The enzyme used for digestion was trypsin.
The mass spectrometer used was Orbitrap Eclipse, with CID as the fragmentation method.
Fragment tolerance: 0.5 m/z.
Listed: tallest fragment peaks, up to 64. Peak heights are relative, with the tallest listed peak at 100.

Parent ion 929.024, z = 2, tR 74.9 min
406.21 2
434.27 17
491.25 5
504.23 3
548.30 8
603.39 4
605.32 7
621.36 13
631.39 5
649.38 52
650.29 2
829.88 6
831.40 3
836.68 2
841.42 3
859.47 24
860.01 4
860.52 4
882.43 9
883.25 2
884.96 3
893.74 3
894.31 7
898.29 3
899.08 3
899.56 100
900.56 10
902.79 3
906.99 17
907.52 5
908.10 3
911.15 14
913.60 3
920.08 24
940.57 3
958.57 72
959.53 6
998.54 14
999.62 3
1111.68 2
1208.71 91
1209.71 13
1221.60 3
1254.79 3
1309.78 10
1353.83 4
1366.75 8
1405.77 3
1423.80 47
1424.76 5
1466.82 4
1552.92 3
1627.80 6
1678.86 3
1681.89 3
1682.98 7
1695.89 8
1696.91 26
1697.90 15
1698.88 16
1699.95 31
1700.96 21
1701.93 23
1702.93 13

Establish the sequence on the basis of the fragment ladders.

In neutral form, the 2+ precursor at m/z 929.024 has a mass of 1856.033 Da.

From a start of water plus a proton (19.018), the y ions read from the C-terminal end:
y? 504.23: +485.21 = a gap, left open
y? 603.39: +99.16 = V
y? 899.56: +296.17 = a gap, left open
y? 998.54: +98.98 = V
y? 1111.68: +113.14 = L/I
y? 1208.71: +97.03 = P
y? 1309.78: +101.07 = T
y? 1366.75: +56.97 = G
y? 1423.80: +57.05 = G
The gap from the last y ion to the whole peptide (MH+) is 433.24, which corresponds to E with the terminal +304.21

Here is the b series, read from the N-terminus and starting from a proton (1.007):
b1 434.27: +433.26 = E with the terminal +304.21
b2 491.25: +56.98 = G
b3 548.30: +57.05 = G
b4 649.38: +101.08 = T
b6 859.47: +210.09 = possibly L/I + P
b7 958.57: +99.10 = V
b? 1254.79: +296.22 = a gap, left open
b? 1353.83: +99.04 = V
b? 1466.82: +112.99 = L/I
b? 1682.98: +216.16 = possibly D + T, or E + S
End of the b ladder to MH+ - H2O: 156.05 = R

These singly charged ions give only part of the sequence: (+304.21)-EGGTPLV(296.22 Da)VL(216.16 Da)R. Read L as L or I.

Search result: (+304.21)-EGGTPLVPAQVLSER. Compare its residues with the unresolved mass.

- PAQ: calculated 296.148, observed 296.22
- SE: calculated 216.075, observed 216.16
Its calculated mass is 1856.033 Da, and the precursor gives 1856.033.

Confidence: confident, 99%
Explained peaks: y4 = 504.23; y5 = 603.39; y8 = 899.56; y9 = 998.54; y10 = 1111.68; y11 = 1208.71; y12 = 1309.78; y13 = 1366.75; y14 = 1423.80; b1 = 434.27; b2 = 491.25; b3 = 548.30; b4 = 649.38; b6 = 859.47; b7 = 958.57; b10 = 1254.79; b11 = 1353.83; b12 = 1466.82; b14 = 1682.98; y8-NH3 = 882.43; y14-H2O = 1405.77; b4-H2O = 631.39; b6-H2O = 841.42; b7-H2O = 940.57; a1 = 406.21; a4 = 621.36; p-H2O 2+ = 920.08; b4 isotope = 650.29; y8-NH3 isotope = 883.25; y8 isotope = 900.56; b7 isotope = 959.53; y9 isotope = 999.62; y11 isotope = 1209.71; y14 isotope = 1424.76